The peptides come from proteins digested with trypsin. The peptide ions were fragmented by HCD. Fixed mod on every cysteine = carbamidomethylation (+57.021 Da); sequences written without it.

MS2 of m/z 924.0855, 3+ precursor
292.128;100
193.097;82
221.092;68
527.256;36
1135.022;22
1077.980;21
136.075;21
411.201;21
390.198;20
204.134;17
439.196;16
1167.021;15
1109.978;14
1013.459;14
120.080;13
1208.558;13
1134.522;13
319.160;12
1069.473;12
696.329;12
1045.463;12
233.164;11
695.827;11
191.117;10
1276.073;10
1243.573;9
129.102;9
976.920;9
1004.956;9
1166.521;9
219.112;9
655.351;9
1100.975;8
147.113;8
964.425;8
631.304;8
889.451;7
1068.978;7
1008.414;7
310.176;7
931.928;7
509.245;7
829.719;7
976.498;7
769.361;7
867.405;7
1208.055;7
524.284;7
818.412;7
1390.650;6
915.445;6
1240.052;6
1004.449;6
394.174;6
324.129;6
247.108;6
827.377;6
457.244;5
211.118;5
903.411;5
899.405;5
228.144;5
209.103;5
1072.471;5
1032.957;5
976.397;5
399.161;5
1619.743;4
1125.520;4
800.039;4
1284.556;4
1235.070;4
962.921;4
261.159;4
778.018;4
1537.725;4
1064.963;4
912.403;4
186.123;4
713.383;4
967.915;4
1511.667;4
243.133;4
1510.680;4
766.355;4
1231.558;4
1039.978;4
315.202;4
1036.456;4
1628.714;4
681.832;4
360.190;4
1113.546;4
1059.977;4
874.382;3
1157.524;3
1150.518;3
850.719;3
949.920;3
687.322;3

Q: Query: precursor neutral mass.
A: That works out to 2769.235 Da: (m/z − 1.00728) × 3.

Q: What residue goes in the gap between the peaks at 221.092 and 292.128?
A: That is a gap of 71.036, so it matches alanine (A) (residue mass 71.037).

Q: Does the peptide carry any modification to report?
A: Yes - oxidation on M13.

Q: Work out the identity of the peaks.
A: 292.128 [b3]; 193.097 [a2]; 221.092 [b2]; 527.256 [y5]; 1135.022 [y19-CH4SO++ isotope]; 1077.980 [y18-CH4SO++]; 136.075 [immonium Y]; 411.201 [a4]; 390.198 [y4]; 204.134 [y2]; 439.196 [b4]; 1167.021 [y19++ isotope]; 1109.978 [y18++]; 1013.459 [y17-CH4SO++]; 120.080 [immonium F]; 1208.558 [y20-CH4SO++ isotope]; 1134.522 [y19-CH4SO++]; 319.160 [y3]; 1045.463 [y17++]; 233.164 [int(FI-CO)]; 191.117 [int(AF-CO)]; 129.102 [y1-H2O]; 976.920 [b16++]; 1166.521 [y19++]; 219.112 [int(AF)]; 655.351 [y6]; 1100.975 [y18-H2O++]; 147.113 [y1]; 889.451 [y8]; 509.245 [y5-H2O]; 867.405 [y15-CH4SO++]; 1208.055 [y20-CH4SO++]; 818.412 [y7]; 1240.052 [y20++]; 324.129 [int(HAD)]; 899.405 [y15++]; 209.103 [int(HA)]; 261.159 [int(FI)]; 186.123 [y2-H2O]; 967.915 [b16-H2O++]; 243.133 [int(IE)]; 766.355 [y13++]; 1036.456 [y17-H2O++]; 1113.546 [y10]; 1157.524 [y19-H2O++]; 850.719 [y21+++]

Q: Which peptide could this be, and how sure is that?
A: GYAFIEYEHERDM[+15.9949]HSAYKHADGK
Confidence: 0.99
Alternatives: nothing close